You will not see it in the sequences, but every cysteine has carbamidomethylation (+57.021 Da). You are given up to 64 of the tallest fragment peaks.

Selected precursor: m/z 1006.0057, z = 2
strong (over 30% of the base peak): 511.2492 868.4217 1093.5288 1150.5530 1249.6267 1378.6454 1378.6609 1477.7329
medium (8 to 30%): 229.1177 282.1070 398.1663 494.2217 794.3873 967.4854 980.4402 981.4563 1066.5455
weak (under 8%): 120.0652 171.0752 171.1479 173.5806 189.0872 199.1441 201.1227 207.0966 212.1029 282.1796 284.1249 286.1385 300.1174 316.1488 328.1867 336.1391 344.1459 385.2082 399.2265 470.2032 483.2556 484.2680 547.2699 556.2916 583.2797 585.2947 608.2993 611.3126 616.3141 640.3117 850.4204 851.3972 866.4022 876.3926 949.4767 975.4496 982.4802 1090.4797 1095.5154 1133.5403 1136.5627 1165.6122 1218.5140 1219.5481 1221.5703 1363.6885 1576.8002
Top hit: NPADLPWGELGVEVVVEST
Certainty: high, 99%
Modified residues: none
Elemental formula: C90H139N21O31
Monoisotopic mass: 2009.9946 Da
Precursor mass error: +1.1 ppm
Matched intensity: 70%
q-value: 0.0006
Cleavage: one end was not made by the enzyme
Residues the ladder does not order: N1-P2, A3-D4
Fragment ions:
mz,ion
120.07,y1
171.15,VV-28 internal
189.09,y2-18
199.14,VV internal
201.12,DL-28 internal
207.10,y2
212.10,b2
229.12,DL internal
284.12,PAD internal
286.14,GVE internal
316.15,VES internal
328.19,VEV internal
336.14,y3
385.21,GVEV internal
398.17,b4
470.20,PWGE internal
483.26,a5
494.22,b5-17
511.25,b5
608.30,b6
640.31,PWGELG internal
794.39,b7
851.40,b8
980.44,b9
1093.53,b10
1150.55,b11
1249.63,b12
1378.66,b13
1477.73,b14
1576.80,b15

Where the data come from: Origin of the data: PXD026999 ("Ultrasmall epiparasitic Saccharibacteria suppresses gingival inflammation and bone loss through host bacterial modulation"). Origin (species): Schaalia odontolytica. Sample conditions: material: cell wall; medium: brain heart infusion (BHI) broth; time: 24 h growth; extract: mutanolysin-released cell wall proteins. The protein sample was treated with trypsin for digestion. The data come from Orbitrap Fusion.